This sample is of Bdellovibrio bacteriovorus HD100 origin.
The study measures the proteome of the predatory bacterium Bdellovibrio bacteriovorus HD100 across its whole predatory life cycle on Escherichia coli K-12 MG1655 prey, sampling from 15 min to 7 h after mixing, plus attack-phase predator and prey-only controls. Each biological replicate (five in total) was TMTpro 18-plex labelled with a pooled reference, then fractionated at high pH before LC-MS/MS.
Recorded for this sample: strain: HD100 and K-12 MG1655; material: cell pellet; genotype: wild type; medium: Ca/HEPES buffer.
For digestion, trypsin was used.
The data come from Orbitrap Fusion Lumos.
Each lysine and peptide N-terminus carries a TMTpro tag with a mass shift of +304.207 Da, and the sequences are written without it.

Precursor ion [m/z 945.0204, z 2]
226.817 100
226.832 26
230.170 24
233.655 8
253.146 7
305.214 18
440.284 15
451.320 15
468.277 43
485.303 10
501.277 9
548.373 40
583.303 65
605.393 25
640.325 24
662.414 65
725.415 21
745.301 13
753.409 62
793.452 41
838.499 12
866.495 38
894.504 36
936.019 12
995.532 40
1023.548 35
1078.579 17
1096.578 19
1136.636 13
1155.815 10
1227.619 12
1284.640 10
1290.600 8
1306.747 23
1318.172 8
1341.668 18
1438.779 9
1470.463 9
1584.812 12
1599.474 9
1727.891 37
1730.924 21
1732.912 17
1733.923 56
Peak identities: 305.214 whole tag | 440.284 a1 | 451.320 y1 | 468.277 b1 | 548.373 y2 | 583.303 b2 | 605.393 y3 | 640.325 b3 | 662.414 y4 | 725.415 a4 | 753.409 b4 | 793.452 y5 | 838.499 a5 | 866.495 b5 | 894.504 y6 | 936.019 precursor-18^2 | 995.532 b6 | 1023.548 y7 | 1078.579 b7-18 | 1096.578 b7 | 1136.636 y8 | 1227.619 b8 | 1284.640 b9 | 1306.747 y10 | 1341.668 b10
Candidate peptides:
#1 YDGLIETMGGPK: 99%
Calculated mass: 1888.0261 Da
Mass error: +0.1 ppm
Bonds covered: 11 of 11
Species: Bdellovibrio bacteriovorus
Observed mass: 1888.026 Da